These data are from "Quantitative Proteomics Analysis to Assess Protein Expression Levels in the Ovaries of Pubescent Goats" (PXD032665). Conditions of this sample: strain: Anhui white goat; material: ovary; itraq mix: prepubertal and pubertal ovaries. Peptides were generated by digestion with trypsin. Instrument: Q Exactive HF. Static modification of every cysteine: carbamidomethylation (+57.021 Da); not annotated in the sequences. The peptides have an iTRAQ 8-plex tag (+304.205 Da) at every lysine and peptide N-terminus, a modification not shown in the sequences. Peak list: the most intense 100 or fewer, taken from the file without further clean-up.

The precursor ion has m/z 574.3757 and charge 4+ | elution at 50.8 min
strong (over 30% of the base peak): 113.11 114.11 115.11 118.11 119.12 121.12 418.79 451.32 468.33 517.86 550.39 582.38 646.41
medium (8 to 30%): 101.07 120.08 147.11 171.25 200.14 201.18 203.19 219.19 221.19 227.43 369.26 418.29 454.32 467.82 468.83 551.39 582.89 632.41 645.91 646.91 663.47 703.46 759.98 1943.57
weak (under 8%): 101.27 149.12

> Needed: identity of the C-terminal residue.
Lysine, symbol K.

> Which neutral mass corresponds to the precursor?
With 1.00728 as the proton mass, (m/z − 1.00728) × 4 = 2293.474 Da.

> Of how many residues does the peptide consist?
It has 12 residues.

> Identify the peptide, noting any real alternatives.
KVVVEQLNLLVK, 0.99

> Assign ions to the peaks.
451.32 y1, 550.39 y2, 663.47 y3, 369.26 b1++, 418.79 b2++, 468.33 b3++, 517.86 b4++, 582.38 b5++, 646.41 b6++, 759.98 b8++, 101.07 imm Q, 113.11 reporter, 114.11 reporter, 115.11 reporter, 118.11 reporter, 119.12 reporter, 121.12 reporter, 468.83 b3++ isotope, 551.39 y2 isotope, 646.91 b6++ isotope

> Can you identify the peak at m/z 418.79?
The peak at m/z 418.79 is the ion b2++, which here means the first 2 residues (KV), charge 2+.

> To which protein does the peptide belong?
Mannose-6-phosphate isomerase (A0A8C2RC88), residues 283 to 294 (not unique: other genes encoding it, 3).

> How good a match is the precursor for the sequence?
The m/z calculates to 574.3789, so the error is -5.6 ppm.